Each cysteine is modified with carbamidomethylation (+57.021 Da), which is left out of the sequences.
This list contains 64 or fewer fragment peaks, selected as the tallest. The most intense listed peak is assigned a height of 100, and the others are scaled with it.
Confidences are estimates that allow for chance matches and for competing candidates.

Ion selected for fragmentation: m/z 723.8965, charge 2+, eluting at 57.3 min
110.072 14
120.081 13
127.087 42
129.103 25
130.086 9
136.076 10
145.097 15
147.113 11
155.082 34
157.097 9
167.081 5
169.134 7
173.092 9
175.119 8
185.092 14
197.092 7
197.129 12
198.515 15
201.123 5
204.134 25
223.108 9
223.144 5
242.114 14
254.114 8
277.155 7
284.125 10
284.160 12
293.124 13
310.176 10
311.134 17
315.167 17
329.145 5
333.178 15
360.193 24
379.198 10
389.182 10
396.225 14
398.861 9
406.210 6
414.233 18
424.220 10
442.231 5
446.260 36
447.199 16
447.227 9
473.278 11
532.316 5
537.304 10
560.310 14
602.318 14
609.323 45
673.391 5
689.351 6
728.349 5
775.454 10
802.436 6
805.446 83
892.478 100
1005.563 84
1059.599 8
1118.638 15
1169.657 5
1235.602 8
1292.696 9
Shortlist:
1. GPSSLLSPVYLEGK (99%)
Formula: C66H107N15O21; Theoretical neutral mass: 1445.7766 Da; Bonds covered: 11 of 13; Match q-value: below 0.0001; Stretches of unproven order: G1-P2, P8-V9
Marked peaks: a2 at 127.087, y1-H2O at 129.103, y1-NH3 at 130.086, Y immonium at 136.076, y1 at 147.113, b2 at 155.082, int(PS-CO) at 157.097, int(PS-H2O) at 167.081, int(PV-CO) at 169.134, int(PS) at 185.092, int(PV) at 197.129, int(SL) at 201.123, y2 at 204.134, b3 at 242.114, int(YL) at 277.155, int(SPV) at 284.160, b4-H2O at 311.134, y3-H2O at 315.167, b4 at 329.145, y3 at 333.178, int(PVY) at 360.193, a5 at 414.233, b5-H2O at 424.220, b5 at 442.231, y4 at 446.260, int(SPVY) at 447.227, int(PVYL) at 473.278, b6-H2O at 537.304, int(PVYLE) at 602.318, y5 at 609.323, y7 at 805.446, y8 at 892.478, y9 at 1005.563, y10 at 1118.638

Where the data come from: The analysed material came from Schistosoma mansoni. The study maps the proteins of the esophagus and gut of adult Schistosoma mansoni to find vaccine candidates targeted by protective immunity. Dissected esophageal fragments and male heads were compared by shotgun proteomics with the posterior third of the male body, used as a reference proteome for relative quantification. Recorded for this sample: material: esophageal fragment; time: adult, 45 days after mouse infection. Proteins were cut into peptides with trypsin.